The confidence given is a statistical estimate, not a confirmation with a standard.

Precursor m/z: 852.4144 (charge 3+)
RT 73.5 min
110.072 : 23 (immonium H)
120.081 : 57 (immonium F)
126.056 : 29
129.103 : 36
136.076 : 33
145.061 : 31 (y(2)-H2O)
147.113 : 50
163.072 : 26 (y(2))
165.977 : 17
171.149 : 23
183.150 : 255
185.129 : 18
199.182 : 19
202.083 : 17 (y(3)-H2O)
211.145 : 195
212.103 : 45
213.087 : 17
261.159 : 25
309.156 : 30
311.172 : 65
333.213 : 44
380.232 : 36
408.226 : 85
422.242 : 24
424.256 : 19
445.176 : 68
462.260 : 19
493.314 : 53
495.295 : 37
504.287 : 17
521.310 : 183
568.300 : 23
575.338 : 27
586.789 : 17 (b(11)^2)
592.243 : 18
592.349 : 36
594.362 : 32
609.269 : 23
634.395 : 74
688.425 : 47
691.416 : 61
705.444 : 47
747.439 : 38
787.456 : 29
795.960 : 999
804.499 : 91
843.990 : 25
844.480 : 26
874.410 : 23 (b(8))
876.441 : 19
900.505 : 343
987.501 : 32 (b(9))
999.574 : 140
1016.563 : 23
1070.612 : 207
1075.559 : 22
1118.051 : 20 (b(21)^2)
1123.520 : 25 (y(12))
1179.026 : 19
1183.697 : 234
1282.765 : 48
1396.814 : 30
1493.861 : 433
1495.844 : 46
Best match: KLADQC(+57.02)TGLQGFLIFHSFGGGTGSG
Match probability: 0.80
Measured neutral mass: 2554.221 Da

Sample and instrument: Sample from Danio rerio. Sample conditions: material: gastrointestinal tract. The digesting enzyme was trypsin. MS2 spectra: HCD, acquired on Q Exactive HF.